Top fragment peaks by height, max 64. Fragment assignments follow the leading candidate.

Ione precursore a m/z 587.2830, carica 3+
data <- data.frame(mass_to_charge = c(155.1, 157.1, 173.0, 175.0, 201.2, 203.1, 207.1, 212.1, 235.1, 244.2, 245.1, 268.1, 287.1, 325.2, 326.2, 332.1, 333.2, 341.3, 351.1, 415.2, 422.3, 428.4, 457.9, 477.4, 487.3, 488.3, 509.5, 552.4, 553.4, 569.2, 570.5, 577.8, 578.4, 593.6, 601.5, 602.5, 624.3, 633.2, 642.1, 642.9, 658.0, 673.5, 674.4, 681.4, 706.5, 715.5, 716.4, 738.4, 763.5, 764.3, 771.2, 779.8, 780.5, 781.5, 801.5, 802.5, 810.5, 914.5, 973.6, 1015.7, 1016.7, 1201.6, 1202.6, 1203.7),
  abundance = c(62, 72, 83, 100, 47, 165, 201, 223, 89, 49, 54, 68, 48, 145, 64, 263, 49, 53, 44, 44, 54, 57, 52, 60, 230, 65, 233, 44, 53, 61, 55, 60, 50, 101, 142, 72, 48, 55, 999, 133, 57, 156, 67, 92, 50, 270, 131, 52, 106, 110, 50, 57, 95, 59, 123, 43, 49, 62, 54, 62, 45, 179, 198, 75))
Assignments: {"a2": 207.1, "b2": 235.1, "y8(3+)": 325.2, "b3": 332.1, "y6(2+)": 341.3, "y3": 422.3, "y8(2+)": 487.3, "y13(3+) or y4": 509.5, "y10(2+)": 601.5, "y5": 624.3, "y11(2+)": 658.0, "y6": 681.4, "y13(2+)": 763.5, "y7": 810.5, "y8": 973.6, "y10": 1201.6}
Candidates, best first:
1. YAPNIPMYEGDSFKK | high
PTMs: none
Chemical formula: C81H118N18O24S
Intensity explained: 29%
Bond coverage: 9 of 14
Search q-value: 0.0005
Residues the ladder does not order: Y1-A2, P6-M7, D11-S12, F13-K15

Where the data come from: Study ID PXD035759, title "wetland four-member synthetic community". Conditions of this sample: organism: Ruminiclostridium cellulolyticum + Desulfovibrio vulgaris + Methanospirillum hungatei + Methanosaeta concilii; strain: H10 + Hildenborough + JF-1 + GP6; material: cells (quad-culture cell pellet); medium: modified VM medium with 10 g/L cellulose. Protein cleavage by trypsin. Run on LTQ Orbitrap Elite, fragmented with HCD. Low-resolution MS/MS; allow 0.5 m/z on fragment masses.